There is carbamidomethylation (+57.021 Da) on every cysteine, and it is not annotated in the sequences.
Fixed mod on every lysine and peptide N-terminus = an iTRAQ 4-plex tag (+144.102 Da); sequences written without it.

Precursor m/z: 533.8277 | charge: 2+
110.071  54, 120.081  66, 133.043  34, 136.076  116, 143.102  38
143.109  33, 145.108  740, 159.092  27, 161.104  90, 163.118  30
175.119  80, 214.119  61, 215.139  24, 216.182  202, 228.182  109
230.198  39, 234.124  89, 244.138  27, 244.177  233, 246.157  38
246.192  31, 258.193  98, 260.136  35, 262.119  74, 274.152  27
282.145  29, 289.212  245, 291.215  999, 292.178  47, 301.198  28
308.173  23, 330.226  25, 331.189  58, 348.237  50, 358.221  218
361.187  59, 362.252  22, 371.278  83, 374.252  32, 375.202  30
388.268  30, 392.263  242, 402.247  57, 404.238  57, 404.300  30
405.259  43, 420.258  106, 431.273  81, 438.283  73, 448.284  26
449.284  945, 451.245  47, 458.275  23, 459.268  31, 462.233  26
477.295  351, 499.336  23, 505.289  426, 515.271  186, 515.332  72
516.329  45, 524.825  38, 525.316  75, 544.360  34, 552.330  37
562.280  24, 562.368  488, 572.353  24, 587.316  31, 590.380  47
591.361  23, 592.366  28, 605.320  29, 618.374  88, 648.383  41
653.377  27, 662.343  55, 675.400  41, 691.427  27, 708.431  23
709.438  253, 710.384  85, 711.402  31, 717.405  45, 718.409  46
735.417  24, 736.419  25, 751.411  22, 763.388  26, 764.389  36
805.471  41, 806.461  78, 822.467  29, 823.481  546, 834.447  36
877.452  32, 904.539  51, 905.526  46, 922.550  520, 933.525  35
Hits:
- VNFIGTK (prob. 0.99)
Modifications: only the fixed ones | Formula: C44[13C]6H83N11[15N]2O12 | Theoretical neutral mass: 1065.6426 Da | Mass error: -1.7 ppm | Explained intensity: 62% | Backbone bonds with an ion: 6 of 6 | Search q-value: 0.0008 | Source protein: Sterol-4-alpha-carboxylate 3-dehydrogenase, decarboxylating (Nsdhl, Q9R1J0) | Species: Mus musculus | Order not fixed by the main ion series: none
Marked peaks:
y1+: 291.215
y2+: 392.263
y3+: 449.284
y4+: 562.368
y5+: 709.438
y6+: 823.481
b1+: 244.177
b2+: 358.221
b3+: 505.289
b4+: 618.374
b5+: 675.400
y2-H2O+: 374.252
y3-H2O+: 431.273
y4-H2O+: 544.360
y5-H2O+: 691.427
y6-H2O+: 805.471
y6-NH3+: 806.461
a1+: 216.182
a2+: 330.226
a3+: 477.295
a4+: 590.380
precursor-H2O++: 524.825
precursor-NH3++: 525.316
int. NF-CO: 234.124
int. NF: 262.119
int. NFI: 375.202
immonium F: 120.081
cleaved tag: 145.108

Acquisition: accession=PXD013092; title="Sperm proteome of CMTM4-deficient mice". Derived from Mus musculus. The sample: material: sperm; itraq mix: Cmtm4 knockout and wild type. Enzymatic digestion was performed using trypsin. Data were collected on Q Exactive.